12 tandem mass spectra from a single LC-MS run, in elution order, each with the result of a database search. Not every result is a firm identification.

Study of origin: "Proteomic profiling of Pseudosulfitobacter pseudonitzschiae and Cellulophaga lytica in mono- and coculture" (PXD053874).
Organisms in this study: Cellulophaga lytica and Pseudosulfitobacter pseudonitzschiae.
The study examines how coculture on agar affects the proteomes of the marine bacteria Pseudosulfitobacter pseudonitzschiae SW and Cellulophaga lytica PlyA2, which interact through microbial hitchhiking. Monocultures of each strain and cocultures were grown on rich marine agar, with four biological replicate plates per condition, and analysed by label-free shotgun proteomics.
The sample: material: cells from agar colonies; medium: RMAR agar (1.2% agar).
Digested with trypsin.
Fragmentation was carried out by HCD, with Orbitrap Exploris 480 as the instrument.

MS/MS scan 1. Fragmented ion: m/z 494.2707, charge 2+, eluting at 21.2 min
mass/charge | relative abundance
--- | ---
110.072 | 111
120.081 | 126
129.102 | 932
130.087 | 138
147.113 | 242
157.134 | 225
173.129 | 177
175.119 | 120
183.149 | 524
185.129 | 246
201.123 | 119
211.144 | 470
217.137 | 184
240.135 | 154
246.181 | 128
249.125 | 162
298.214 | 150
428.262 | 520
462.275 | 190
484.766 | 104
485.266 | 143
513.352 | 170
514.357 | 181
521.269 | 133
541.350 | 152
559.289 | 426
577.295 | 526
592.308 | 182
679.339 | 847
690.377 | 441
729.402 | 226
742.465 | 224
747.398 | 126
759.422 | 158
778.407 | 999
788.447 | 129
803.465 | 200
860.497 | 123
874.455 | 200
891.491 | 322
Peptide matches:
1. IDAM[Oxidation]IPVGR (strong, 85%)
Precursor mass error: +5.0 ppm
Protein match: ATP synthase subunit alpha (atpA, F0RHV5)
Organism: Cellulophaga lytica
Identified fragments: 175.12 [y1+], 201.12 [a2+], 428.26 [y4+], 462.28 [precursor-CH4SO++], 485.27 [precursor-H2O++], 541.35 [y5+], 759.42 [y7+], 874.46 [y8+]

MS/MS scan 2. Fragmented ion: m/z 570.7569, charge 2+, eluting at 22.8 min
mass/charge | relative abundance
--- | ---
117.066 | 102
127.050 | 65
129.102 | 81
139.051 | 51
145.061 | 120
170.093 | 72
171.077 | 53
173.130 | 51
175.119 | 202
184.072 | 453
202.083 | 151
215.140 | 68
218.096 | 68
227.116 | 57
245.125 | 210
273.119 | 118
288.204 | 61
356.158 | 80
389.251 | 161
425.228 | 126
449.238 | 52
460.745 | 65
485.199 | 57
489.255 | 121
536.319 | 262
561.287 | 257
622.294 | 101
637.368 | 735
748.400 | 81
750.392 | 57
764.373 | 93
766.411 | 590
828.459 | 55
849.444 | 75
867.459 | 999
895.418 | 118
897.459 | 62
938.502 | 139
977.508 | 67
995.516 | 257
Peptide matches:
1. NMMMWDGKK (weak, 60%)
Identified fragments: 129.10 [y1-H2O+], 218.10 [a2+], 764.37 [y6+], 895.42 [y7+]

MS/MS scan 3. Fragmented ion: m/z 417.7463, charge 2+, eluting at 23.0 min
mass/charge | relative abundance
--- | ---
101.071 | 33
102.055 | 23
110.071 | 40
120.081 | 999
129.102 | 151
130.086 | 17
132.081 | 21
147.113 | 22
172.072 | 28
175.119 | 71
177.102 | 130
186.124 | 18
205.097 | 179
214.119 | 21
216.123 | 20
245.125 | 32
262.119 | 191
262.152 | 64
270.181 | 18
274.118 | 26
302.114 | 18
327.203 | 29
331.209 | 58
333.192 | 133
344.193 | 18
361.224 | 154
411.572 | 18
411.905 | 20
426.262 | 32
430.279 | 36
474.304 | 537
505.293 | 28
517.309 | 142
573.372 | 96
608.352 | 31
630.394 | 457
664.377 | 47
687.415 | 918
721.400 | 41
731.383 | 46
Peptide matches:
1. FGGVLVSR (very strong, 99%)
Precursor mass error: +2.5 ppm
Protein match: succinate dehydrogenase (Celly_1407, F0RHX0)
Organism: Cellulophaga lytica
Identified fragments: 120.08 [immonium F], 175.12 [y1+], 177.10 [a2+], 205.10 [b2+], 214.12 [int GGV], 245.13 [y2-NH3+], 262.12 [b3+], 262.15 [y2+], 270.18 [int GVL], 327.20 [int GGVL], 344.19 [y3-NH3+], 361.22 [y3+], 474.30 [y4+], 573.37 [y5+], 630.39 [y6+], 687.42 [y7+]

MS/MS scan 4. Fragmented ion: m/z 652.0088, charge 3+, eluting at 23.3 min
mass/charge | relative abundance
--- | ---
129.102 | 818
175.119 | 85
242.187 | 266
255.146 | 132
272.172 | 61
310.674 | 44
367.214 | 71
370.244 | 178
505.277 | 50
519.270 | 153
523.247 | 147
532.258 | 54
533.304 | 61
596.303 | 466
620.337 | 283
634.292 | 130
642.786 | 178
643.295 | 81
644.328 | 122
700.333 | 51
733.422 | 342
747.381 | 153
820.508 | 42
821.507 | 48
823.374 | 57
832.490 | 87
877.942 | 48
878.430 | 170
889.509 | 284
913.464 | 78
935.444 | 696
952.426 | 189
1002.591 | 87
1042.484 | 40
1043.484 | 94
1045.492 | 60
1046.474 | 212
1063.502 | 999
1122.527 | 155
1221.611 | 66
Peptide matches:
1. KAAAYTNCELGVLSTEKR (strong, 90%)
Protein match: Fumarate hydratase class II (fumC, F0RAG1)
Organism: Cellulophaga lytica
Identified fragments: 175.12 [y1+], 310.67 [y5++], 367.21 [y6++], 505.28 [b5+], 533.30 [y4+], 620.34 [y5+], 733.42 [y6+], 823.37 [b8+], 832.49 [y7+], 877.94 [y16++], 889.51 [y8+], 913.46 [y17++], 952.43 [b9+], 1002.59 [y9+], 1122.53 [b11+]

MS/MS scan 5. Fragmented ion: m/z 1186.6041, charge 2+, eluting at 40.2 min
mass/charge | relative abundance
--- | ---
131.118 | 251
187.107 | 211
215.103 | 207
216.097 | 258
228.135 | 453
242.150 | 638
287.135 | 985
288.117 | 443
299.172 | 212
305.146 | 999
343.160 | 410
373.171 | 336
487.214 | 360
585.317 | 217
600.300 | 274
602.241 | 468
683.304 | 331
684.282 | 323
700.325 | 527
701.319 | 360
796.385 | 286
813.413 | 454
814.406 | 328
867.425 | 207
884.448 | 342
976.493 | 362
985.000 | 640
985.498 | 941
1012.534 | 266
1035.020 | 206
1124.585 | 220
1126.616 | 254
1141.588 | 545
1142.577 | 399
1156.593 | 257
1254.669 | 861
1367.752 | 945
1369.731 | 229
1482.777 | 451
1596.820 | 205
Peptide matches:
1. LQGTNADIAKELIDNSGLDVQSA (very strong, 99%)
Precursor mass error: +2.9 ppm
Protein match: Succinate--CoA ligase [ADP-forming] subunit beta (sucC, F0RFX9)
Organism: Cellulophaga lytica
Identified fragments: 187.11 [int DV-CO], 215.10 [int DV], 216.10 [int TN], 228.14 [int VQ], 242.15 [b2+], 287.14 [y3-H2O+], 288.12 [y3-NH3+], 299.17 [b3+], 305.15 [y3+], 343.16 [int IDN], 373.17 [int SGLD], 683.30 [b7-NH3+], 700.33 [b7+], 796.39 [b8-NH3+], 813.41 [b8+], 867.43 [b9-NH3+], 884.45 [b9+], 976.49 [b19-NH3++], 985.00 [b19++], 985.50 [b19++ 13C], 1012.53 [b10+], 1141.59 [b11+], 1254.67 [b12+], 1367.75 [b13+], 1482.78 [b14+], 1596.82 [b15+]

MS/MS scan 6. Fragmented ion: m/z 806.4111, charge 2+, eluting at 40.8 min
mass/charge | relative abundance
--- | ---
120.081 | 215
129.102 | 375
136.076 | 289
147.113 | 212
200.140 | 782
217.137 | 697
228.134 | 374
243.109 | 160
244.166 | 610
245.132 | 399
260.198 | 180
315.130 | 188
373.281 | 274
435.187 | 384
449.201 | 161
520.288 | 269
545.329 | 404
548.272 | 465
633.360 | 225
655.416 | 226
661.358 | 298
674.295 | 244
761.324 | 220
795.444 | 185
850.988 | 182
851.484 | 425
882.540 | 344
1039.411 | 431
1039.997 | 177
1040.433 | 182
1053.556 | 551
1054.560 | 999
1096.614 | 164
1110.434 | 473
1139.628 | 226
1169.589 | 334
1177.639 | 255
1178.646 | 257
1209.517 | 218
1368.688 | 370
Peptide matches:
1. MIAQDPYLMQFVR (weak, 50%)
Identified fragments: 120.08 [immonium F], 136.08 [immonium Y], 217.14 [a2+], 245.13 [b2+], 1053.56 [y8+]

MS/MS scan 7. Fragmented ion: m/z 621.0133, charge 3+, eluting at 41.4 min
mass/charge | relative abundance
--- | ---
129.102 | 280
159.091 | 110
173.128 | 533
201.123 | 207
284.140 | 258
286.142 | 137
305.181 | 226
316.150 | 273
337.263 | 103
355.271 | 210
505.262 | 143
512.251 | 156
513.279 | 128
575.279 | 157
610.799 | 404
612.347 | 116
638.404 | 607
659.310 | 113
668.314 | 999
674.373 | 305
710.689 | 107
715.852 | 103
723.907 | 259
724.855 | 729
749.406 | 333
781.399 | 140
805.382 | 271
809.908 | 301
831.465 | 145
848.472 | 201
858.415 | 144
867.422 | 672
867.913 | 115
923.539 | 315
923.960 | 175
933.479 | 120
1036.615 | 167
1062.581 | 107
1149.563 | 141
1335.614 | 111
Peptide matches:
1. TVDVVGLDTLVHVAN[Ammonia-loss]GIR (very weak, 35%)
Identified fragments: 173.13 [a2+], 201.12 [b2+], 286.14 [int GLD], 316.15 [b3+], 513.28 [y5+], 612.35 [y6+], 674.37 [y13++], 723.91 [y14++], 749.41 [y7+], 848.47 [y8+]

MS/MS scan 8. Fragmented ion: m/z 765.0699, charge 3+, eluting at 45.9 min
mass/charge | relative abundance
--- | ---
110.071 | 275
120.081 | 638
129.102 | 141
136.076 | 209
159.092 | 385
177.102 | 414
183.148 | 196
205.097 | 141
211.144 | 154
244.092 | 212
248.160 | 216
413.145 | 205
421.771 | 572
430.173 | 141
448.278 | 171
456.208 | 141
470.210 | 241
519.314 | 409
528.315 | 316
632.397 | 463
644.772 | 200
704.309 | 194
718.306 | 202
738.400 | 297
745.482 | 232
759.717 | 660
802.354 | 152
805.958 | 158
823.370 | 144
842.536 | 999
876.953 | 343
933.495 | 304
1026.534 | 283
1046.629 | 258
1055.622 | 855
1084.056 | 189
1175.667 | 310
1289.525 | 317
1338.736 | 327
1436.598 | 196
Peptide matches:
1. GFSDYLEDVLVPTEKVVQVR (weak, 55%)
Identified fragments: 120.08 [immonium F], 136.08 [immonium Y], 177.10 [a2+], 205.10 [b2+], 519.31 [y9-H2O++], 528.32 [y9++], 805.96 [y14++], 1055.62 [y9+]

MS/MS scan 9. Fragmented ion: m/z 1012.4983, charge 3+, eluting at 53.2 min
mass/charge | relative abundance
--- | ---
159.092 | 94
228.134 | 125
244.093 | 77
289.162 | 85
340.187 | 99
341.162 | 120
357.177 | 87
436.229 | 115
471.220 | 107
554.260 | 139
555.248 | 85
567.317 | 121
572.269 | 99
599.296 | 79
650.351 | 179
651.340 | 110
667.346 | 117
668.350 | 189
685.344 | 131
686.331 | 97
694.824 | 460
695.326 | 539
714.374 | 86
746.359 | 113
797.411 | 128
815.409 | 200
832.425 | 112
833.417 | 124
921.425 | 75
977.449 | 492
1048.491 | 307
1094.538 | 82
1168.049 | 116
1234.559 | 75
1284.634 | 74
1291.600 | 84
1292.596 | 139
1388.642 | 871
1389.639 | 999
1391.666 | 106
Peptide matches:
1. INNETIFPLELNTM[Oxidation]PGWAGSSFYFNR as its M+1 isotope (strong, 85%)
2. INNETIFPLELN[Deamidated]TM[Oxidation]PGWAGSSFYFNR (very weak, 5%)
Deamidation and a 13C precursor both add about 1 Da.
Protein match: Leucine--tRNA ligase (leuS, F0RDI9)
Organism: Cellulophaga lytica
Identified fragments (best match): 159.09 [immonium W], 228.13 [b2+], 244.09 [int NE], 289.16 [y2+], 340.19 [int PLE], 341.16 [int PGW], 357.18 [int ELN], 436.23 [y3+], 471.22 [b4+], 554.26 [b5-H2O+], 555.25 [b5-NH3+], 567.32 [int PLELN], 572.27 [b5+], 599.30 [y4+], 667.35 [b6-H2O+], 668.35 [b6-H2O+ 13C], 685.34 [b6+], 694.82 [y12++], 695.33 [y12++ 13C], 746.36 [y5+], 832.43 [b7+], 977.45 [y8+], 1048.49 [y9+], 1234.56 [y10+], 1291.60 [y11+], 1292.60 [y11+ 13C], 1388.64 [y12+], 1389.64 [y12+ 13C]

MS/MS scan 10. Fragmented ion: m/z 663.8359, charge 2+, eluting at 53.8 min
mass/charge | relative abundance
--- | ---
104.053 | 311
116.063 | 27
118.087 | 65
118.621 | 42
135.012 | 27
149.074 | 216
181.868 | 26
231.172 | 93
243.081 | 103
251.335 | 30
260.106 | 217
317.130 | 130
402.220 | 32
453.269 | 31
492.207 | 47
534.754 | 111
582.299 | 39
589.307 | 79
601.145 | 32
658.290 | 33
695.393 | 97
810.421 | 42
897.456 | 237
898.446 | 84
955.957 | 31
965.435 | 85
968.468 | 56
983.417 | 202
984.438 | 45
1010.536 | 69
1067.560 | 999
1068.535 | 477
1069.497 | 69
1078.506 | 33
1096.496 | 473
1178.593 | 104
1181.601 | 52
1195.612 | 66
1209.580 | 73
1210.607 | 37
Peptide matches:
1. MQGLSDLESLLV, carrying a sodium ion in place of a proton (+21.982 Da) at an undetermined site (strong, 90%)
Protein match: Ankyrin (Celly_3030, F0RDA5)
Organism: Cellulophaga lytica
Identified fragments: 104.05 [immonium M], 118.09 [y1+], 231.17 [y2+], 243.08 [b2-NH3+], 260.11 [b2+], 317.13 [b3+], 695.39 [y6+], 810.42 [y7+], 897.46 [y8+], 983.42 [b9+], 1010.54 [y9+], 1067.56 [y10+], 1096.50 [b10+], 1178.59 [y11-NH3+], 1195.61 [y11+], 1209.58 [b11+]

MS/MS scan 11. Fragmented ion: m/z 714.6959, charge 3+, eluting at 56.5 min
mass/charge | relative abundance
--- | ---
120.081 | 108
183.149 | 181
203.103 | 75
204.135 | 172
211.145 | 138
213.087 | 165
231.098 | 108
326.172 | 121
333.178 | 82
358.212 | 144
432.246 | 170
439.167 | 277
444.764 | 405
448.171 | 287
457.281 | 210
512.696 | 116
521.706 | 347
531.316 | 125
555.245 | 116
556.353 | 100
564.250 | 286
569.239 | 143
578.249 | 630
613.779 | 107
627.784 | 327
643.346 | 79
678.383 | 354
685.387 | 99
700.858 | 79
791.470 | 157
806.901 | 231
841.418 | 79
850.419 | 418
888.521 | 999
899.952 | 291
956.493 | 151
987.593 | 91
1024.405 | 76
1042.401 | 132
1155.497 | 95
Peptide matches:
1. ETIVSPDDFLVPLFVVEGK, carrying a calcium ion in place of two protons (+37.947 Da) at an undetermined site (strong, 90%)
Protein match: Delta-aminolevulinic acid dehydratase (Celly_1559, F0R9Q1)
Organism: Cellulophaga lytica
Identified fragments: 120.08 [immonium F], 183.15 [int PL-CO], 203.10 [a2+], 204.14 [y2+], 211.15 [int PL], 213.09 [b2-H2O+], 231.10 [b2+], 326.17 [b3-H2O+], 333.18 [y3+], 358.21 [int PLF], 432.25 [y4+], 444.76 [y8++], 457.28 [int FLVP], 531.32 [y5+], 556.35 [int PLFVV], 678.38 [y6+], 700.86 [y12++], 791.47 [y7+], 806.90 [y14++], 841.42 [y15-H2O++], 850.42 [y15++], 888.52 [y8+], 899.95 [y16++], 956.49 [y17++], 987.59 [y9+], 1024.41 [b9-H2O+], 1042.40 [b9+], 1155.50 [b10+]

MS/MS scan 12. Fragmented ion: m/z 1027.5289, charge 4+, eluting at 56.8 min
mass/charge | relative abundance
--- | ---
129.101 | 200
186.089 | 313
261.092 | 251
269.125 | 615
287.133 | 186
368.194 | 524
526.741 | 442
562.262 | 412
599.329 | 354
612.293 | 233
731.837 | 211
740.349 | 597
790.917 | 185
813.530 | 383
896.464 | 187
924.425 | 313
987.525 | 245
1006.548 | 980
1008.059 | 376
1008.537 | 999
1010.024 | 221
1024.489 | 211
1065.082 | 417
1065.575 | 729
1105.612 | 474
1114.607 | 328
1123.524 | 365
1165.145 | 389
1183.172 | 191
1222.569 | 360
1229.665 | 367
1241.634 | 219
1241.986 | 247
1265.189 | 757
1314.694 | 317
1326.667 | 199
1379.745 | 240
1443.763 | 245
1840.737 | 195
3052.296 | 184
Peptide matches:
1. NGHEPEFIQAVQEVAETVIPYIADHDIYN[Deamidated]GKNILLR (strong, 85%)
Precursor mass error: +2.8 ppm
Protein match: Glutamate dehydrogenase (Celly_1066, F0REU0)
Organism: Cellulophaga lytica
Identified fragments: 526.74 [b9++], 562.26 [b10++], 731.84 [b13-NH3++], 740.35 [b13++], 813.53 [y7+], 924.43 [b8+], 1008.54 [y17++], 1065.08 [y18++], 1065.58 [y18++ 13C], 1105.61 [y19-H2O++], 1114.61 [y19++], 1123.52 [b10+], 1165.15 [y20++], 1222.57 [b11+], 1229.67 [y21++], 1265.19 [y22++], 1314.69 [y23++]